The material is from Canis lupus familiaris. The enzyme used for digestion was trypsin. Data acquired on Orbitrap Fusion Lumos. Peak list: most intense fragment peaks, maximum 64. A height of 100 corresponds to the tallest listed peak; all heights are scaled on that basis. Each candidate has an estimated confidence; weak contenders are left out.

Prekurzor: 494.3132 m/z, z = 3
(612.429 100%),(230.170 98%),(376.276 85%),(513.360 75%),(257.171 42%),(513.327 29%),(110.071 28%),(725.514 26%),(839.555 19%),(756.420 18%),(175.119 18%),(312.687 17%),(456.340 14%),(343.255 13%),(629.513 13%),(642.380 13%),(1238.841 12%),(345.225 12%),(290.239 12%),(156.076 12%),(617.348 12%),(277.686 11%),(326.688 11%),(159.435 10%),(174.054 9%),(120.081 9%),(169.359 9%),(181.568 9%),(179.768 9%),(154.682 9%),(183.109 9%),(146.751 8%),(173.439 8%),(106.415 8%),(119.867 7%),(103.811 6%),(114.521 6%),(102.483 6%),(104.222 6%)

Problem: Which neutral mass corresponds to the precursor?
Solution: 1479.918 Da, obtained as 3 × (m/z − 1.00728).

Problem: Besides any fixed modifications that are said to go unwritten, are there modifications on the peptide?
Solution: Modified: yes (a TMT 6/10/11-plex tag on the N-terminus and a TMT 6/10/11-plex tag on K9).

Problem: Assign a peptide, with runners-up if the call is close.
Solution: (+229.16)-IIGVINEHK(+229.16) - 99%

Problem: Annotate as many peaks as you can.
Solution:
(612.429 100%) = b4,(230.170 98%) = whole tag,(376.276 85%) = y1,(513.360 75%) = b3,(257.171 42%) = y2++,(513.327 29%) = ?,(110.071 28%) = imm(H),(725.514 26%) = b5,(839.555 19%) = b6,(756.420 18%) = y4,(175.119 18%) = ?,(312.687 17%) = y3-H2O++,(456.340 14%) = b2,(343.255 13%) = b1,(629.513 13%) = ?,(642.380 13%) = y3,(1238.841 12%) = ?,(345.225 12%) = ?,(290.239 12%) = ?,(156.076 12%) = ?,(617.348 12%) = ?,(277.686 11%) = ?,(326.688 11%) = ?,(159.435 10%) = ?,(174.054 9%) = ?,(120.081 9%) = ?,(169.359 9%) = ?,(181.568 9%) = ?,(179.768 9%) = ?,(154.682 9%) = ?,(183.109 9%) = ?,(146.751 8%) = ?,(173.439 8%) = ?,(106.415 8%) = ?,(119.867 7%) = ?,(103.811 6%) = ?,(114.521 6%) = ?,(102.483 6%) = ?,(104.222 6%) = ?